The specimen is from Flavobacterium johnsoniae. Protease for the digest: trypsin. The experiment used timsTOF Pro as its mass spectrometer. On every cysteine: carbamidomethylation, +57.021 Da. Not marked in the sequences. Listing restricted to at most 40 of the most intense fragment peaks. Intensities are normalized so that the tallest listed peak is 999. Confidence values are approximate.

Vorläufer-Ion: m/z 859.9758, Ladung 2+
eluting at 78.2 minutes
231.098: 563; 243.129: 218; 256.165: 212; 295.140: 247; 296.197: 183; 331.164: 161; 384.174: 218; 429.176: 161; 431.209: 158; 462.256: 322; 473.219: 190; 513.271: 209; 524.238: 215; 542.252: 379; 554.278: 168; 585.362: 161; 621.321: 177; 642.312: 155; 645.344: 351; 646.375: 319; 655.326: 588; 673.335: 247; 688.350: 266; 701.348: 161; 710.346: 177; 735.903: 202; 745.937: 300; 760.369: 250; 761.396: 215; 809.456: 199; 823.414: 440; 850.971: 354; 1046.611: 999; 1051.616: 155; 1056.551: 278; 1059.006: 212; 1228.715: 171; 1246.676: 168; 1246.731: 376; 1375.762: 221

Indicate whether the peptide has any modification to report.
Nope.

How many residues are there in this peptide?
The peptide is 16 residues long.

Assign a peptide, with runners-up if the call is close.
TEIESLSVTLLAESVK
ID confidence: secure

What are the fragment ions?
y4	462.256
y6	646.375
y10	1046.611
y12	1246.731
y13	1375.762
y15(2+)	809.456
b2	231.098
b4	473.219
b6	673.335
b7	760.369
y12-18	1228.715
b5-18	542.252
b6-18	655.326
a6	645.344
prec-18(2+)	850.971

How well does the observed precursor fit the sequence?
m/z calculated: 859.9747. Resulting error: +1.2 ppm.

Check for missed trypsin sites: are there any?
None were missed.

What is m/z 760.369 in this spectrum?
The signal at m/z 760.369 is annotated b7: the first 7 residues (TEIESLS), charge 1+.

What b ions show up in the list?
b2, b4, b6 and b7.